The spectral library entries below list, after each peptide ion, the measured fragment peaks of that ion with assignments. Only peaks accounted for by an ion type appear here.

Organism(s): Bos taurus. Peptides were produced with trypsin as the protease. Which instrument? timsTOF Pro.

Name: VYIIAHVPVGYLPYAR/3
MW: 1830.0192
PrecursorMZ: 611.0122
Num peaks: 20
235.147 9 a2
263.137 4 b2
421.257 7 internal IAHV
435.270 3 internal IIAH
506.273 100 y4
518.288 14 y9++
560.341 3 b5
606.840 8 b11++
619.356 14 y5
663.384 4 b12++
782.410 5 y6
796.473 16 b7
839.437 18 y7
1035.549 9 y9
1049.613 11 b10
1212.673 4 b11
1342.734 16 y12
1455.807 12 y13
1568.891 68 y14
1731.969 21 y15
Chance of being right: 99%

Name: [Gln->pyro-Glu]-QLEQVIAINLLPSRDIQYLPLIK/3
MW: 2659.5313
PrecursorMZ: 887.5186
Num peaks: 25
354.169 2 b3
482.222 40 b4
553.299 14 a5
564.274 3 b5-NH3
581.292 49 b5
694.376 20 b6
746.485 3 y6
765.411 11 b7
769.793 5 y20+++
778.467 4 y13++
834.993 5 y14++
874.547 3 y7
878.497 5 b8
881.516 4 parent-H2O+++
1105.619 10 b10
1442.836 56 y12
1555.906 13 y13
1783.046 36 y15
1896.128 12 y16
1967.163 70 y17
2063.223 3 y18-NH3
2080.252 100 y18
2179.312 17 y19
2289.361 6 y20-H2O
2307.382 8 y20
Chance of being right: 99%

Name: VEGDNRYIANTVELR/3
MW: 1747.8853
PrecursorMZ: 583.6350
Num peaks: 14
229.123 8 b2
417.695 8 b7++
443.247 9 internal TVEL
474.228 8 b8++
617.371 7 y5
666.821 6 b12++
674.870 10 y11++
731.402 7 y6
751.891 6 y13-H2O++
752.396 9 y13-H2O++ isotope
760.894 71 y13++
802.428 7 y7
825.413 100 y14++
1632.811 22 y14-NH3
Chance of being right: 99%